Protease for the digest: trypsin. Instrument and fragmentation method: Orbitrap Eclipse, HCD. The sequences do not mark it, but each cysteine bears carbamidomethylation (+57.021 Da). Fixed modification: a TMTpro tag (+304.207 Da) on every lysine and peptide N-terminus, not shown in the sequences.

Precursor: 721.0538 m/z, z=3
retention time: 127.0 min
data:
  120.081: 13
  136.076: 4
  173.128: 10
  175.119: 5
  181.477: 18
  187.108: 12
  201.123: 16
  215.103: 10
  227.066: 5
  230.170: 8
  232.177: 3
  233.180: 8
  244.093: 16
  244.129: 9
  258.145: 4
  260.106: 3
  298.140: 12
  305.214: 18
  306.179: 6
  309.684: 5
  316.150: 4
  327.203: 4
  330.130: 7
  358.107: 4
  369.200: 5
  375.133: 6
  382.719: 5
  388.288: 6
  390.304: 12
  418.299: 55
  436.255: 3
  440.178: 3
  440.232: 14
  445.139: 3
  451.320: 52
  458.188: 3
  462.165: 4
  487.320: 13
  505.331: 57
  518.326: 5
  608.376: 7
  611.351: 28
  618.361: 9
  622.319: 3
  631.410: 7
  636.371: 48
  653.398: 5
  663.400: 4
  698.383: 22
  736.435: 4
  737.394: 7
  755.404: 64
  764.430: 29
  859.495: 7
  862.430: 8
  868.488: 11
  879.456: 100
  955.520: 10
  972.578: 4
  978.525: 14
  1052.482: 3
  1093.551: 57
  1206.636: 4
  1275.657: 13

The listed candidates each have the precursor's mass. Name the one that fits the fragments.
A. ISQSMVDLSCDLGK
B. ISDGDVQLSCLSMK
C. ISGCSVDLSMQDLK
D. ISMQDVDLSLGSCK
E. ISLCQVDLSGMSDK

The answer is D. In terms of matched b and y ions, the counts are 3 for A, 3 for B, 3 for C, 15 for D and 3 for E.

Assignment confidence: 99%
Ions assigned: 451.320 -> y1 | 611.351 -> y2 | 306.179 -> y2(2+) | 698.383 -> y3 | 755.404 -> y4 | 868.488 -> y5 | 955.520 -> y6 | 418.299 -> b1 | 505.331 -> b2 | 636.371 -> b3 | 764.430 -> b4 | 879.456 -> b5 | 978.525 -> b6 | 1093.551 -> b7 | 1206.636 -> b8 | 737.394 -> y4-H2O | 369.200 -> y4-H2O(2+) | 487.320 -> b2-H2O | 618.361 -> b3-H2O | 862.430 -> b5-NH3 | 1275.657 -> b9-H2O | 390.304 -> a1 | 608.376 -> a3 | 736.435 -> a4 | 173.128 -> internal-LS-CO | 187.108 -> internal-DV-CO | 201.123 -> internal-LS | 215.103 -> internal-DV | 244.093 -> internal-QD | 258.145 -> internal-SLG | 260.106 -> internal-MQ | 298.140 -> internal-DLS-H2O | 316.150 -> internal-DLS | 330.130 -> internal-DVD | 375.133 -> internal-MQD | 458.188 -> internal-QDVD | 462.165 -> internal-SMQD | 305.214 -> tag ion